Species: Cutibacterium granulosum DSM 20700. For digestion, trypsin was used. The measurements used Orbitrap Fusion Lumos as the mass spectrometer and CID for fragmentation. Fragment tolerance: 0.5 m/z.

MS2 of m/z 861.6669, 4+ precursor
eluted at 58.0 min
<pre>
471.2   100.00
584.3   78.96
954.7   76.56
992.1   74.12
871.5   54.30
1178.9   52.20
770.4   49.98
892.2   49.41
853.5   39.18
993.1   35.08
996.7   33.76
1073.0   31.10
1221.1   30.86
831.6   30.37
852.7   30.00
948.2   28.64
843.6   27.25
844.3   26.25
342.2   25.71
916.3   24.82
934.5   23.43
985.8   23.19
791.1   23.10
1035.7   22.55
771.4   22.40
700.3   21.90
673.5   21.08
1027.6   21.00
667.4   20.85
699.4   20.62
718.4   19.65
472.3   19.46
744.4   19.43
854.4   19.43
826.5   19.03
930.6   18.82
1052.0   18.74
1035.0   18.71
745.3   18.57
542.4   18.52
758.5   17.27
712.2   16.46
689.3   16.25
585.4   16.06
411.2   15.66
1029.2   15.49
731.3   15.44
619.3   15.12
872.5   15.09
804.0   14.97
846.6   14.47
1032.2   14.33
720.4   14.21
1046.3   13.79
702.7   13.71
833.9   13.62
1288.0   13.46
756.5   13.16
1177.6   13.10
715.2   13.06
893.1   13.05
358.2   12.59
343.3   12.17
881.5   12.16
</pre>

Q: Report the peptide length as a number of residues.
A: 32 residues in total.

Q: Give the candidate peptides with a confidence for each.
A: DILELDATPAANEVQC[Carbamidomethyl]GWGANHSIHAAQEAVR - 0.99

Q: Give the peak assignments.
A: 673.5 (y6), 744.4 (y7), 881.5 (y8), 852.7 (y16 2+), 996.7 (y18 2+), 1046.3 (y19 2+), 892.2 (y25 3+), 992.1 (y28 3+), 1073.0 (y30 3+), 342.2 (b3), 471.2 (b4), 584.3 (b5), 699.4 (b6), 770.4 (b7), 871.5 (b8), 853.5 (b8-H2O), 472.3 (b4 isotope), 585.4 (b5 isotope), 771.4 (b7 isotope), 854.4 (b8-H2O isotope), 872.5 (b8 isotope)

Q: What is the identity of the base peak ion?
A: The peak at m/z 471.2 belongs to b4, i.e. the first 4 residues (DILE), charge 1+.

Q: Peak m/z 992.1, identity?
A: The peak at m/z 992.1 comes from y28 3+, that is, the last 28 residues (LDATPAANEVQCGWGANHSIHAAQEAVR), charge 3+.